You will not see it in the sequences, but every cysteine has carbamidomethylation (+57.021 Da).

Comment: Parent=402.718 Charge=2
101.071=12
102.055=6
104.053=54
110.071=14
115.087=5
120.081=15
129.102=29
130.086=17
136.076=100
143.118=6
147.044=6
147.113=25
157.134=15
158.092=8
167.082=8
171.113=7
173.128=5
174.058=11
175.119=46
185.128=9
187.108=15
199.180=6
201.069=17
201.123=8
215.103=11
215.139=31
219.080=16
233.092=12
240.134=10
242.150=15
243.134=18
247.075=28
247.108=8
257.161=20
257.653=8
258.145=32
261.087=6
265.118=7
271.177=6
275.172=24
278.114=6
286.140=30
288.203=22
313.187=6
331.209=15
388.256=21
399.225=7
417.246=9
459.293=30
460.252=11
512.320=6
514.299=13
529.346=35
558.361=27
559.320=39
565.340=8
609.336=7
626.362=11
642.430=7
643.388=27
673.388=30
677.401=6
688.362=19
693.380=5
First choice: MDVALQK
Conf.: 99%
Other candidates: none found
Formula: C34H61N9O11S; Theoretical neutral mass: 803.4211 Da; Bond coverage: 6 of 6; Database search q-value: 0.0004; Precursor neutral mass: 803.421 Da; Order not shown by the fragments: none
Fragment ions: {"Imm-Q": 101.07, "Imm-M": 104.05, "y1-H2O": 129.10, "y1-NH3": 130.09, "y1": 147.11, "a2": 219.08, "b2": 247.08, "y2-H2O": 257.16, "y2-NH3": 258.15, "y2": 275.17, "internal DVA": 286.14, "internal ALQ": 313.19, "y3": 388.26, "internal DVAL": 399.23, "y4": 459.29, "y5": 558.36, "y6": 673.39}

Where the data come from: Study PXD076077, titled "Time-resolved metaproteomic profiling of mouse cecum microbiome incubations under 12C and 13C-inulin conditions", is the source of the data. Protein cleavage by trypsin. The instrument in this experiment was Orbitrap Fusion; ions were fragmented by HCD.